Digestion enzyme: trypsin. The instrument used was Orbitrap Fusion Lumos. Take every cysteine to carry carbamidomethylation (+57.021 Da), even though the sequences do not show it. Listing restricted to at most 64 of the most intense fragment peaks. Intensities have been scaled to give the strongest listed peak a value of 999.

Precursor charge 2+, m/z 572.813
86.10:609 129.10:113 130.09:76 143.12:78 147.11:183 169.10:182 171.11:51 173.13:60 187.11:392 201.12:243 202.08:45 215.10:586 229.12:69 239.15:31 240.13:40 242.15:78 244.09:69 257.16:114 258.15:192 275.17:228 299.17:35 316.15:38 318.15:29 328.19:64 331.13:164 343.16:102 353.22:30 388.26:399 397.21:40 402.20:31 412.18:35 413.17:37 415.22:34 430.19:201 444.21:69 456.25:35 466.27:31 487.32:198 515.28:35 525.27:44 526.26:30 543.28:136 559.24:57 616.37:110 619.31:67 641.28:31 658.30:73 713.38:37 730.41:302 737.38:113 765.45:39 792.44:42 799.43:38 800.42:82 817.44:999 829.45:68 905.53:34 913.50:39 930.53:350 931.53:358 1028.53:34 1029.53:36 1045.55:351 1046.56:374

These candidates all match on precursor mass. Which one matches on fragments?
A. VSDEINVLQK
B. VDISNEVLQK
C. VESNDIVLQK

The answer is VDISNEVLQK, option B. Series b and y, matched ions: 7 for A, 13 for B and 9 for C.

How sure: firm, 99%
Interpreted peaks: immonium L/I 86.10, y1-H2O 129.10, y1-NH3 130.09, y1 147.11, internal IS-CO 173.13, a2 187.11, internal IS 201.12, internal SN 202.08, b2 215.10, internal DI 229.12, internal LQ 242.15, internal NE 244.09, y2-H2O 257.16, y2-NH3 258.15, y2 275.17, internal DIS 316.15, b3 328.19, internal SNE 331.13, internal NEV 343.16, y3 388.26, b4-H2O 397.21, b4 415.22, internal DISN 430.19, internal ISNE 444.21, internal NEVL 456.25, y4 487.32, y5 616.37, b6-NH3 641.28, b6 658.30, y6-NH3 713.38, y6 730.41, y7-H2O 799.43, y7-NH3 800.42, y7 817.44, y8-NH3 913.50, y8 930.53, y8 13C 931.53, y9-NH3 1028.53, y9-NH3 13C 1029.53, y9 1045.55, y9 13C 1046.56